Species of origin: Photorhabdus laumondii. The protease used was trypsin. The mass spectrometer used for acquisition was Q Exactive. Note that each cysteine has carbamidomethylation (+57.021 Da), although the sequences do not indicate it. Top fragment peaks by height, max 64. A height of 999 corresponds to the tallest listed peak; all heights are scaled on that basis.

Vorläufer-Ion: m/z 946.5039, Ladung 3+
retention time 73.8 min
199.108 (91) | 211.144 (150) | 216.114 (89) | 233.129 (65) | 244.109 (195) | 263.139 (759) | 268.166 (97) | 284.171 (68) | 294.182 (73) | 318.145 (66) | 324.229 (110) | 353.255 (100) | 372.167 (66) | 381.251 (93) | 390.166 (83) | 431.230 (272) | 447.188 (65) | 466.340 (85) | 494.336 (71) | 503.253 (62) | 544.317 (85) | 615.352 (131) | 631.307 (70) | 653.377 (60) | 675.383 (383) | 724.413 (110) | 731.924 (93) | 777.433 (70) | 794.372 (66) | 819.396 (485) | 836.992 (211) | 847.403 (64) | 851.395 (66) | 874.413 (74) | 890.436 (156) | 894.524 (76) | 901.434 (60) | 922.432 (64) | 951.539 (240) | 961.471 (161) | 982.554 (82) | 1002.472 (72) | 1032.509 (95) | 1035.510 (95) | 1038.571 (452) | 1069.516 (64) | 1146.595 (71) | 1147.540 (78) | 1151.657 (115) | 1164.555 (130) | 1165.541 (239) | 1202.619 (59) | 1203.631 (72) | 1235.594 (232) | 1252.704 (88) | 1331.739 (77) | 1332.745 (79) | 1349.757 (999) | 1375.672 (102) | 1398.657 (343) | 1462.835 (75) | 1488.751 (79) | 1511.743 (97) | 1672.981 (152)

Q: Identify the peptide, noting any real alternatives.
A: GWAGPYEIAGYPLLPTISGGLAQIQHK
P(correct): 99%
Alternative assignments: -

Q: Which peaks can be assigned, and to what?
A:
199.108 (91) internal PT | 211.144 (150) internal PL | 216.114 (89) a2 | 233.129 (65) ? | 244.109 (195) b2 | 263.139 (759) ? | 268.166 (97) ? | 284.171 (68) y2 | 294.182 (73) ? | 318.145 (66) internal GPY | 324.229 (110) internal PLL | 353.255 (100) ? | 372.167 (66) b4 | 381.251 (93) ? | 390.166 (83) internal PYE | 431.230 (272) internal GYPL | 447.188 (65) internal GPYE | 466.340 (85) ? | 494.336 (71) ? | 503.253 (62) internal PYEI | 544.317 (85) ? | 615.352 (131) ? | 631.307 (70) internal PYEIAG | 653.377 (60) y5 | 675.383 (383) y13^2+ | 724.413 (110) y6 | 731.924 (93) y14^2+ | 777.433 (70) ? | 794.372 (66) ? | 819.396 (485) ? | 836.992 (211) y16^2+ | 847.403 (64) ? | 851.395 (66) ? | 874.413 (74) b8 | 890.436 (156) ? | 894.524 (76) y8 | 901.434 (60) ? | 922.432 (64) ? | 951.539 (240) y9 | 961.471 (161) ? | 982.554 (82) y19^2+ | 1002.472 (72) b10 | 1032.509 (95) ? | 1035.510 (95) ? | 1038.571 (452) y10 | 1069.516 (64) ? | 1146.595 (71) ? | 1147.540 (78) ? | 1151.657 (115) y11 | 1164.555 (130) ? | 1165.541 (239) b11 | 1202.619 (59) ? | 1203.631 (72) ? | 1235.594 (232) ? | 1252.704 (88) y12 | 1331.739 (77) y13-H2O | 1332.745 (79) y13-H2O M+1 | 1349.757 (999) y13 | 1375.672 (102) b13 | 1398.657 (343) ? | 1462.835 (75) y14 | 1488.751 (79) b14 | 1511.743 (97) ? | 1672.981 (152) y16

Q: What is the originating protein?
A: Intermembrane transport protein PqiB (pqiB, A0A6L9JH98), residues 397 to 423.

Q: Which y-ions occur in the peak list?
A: y2, y5, y6, y8, y9, y10, y11, y12, y13, y14, y16 and y19.

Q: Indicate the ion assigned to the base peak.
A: m/z 1349.757 is labelled y13, which refers to the last 13 residues (PTISGGLAQIQHK), charge 1+.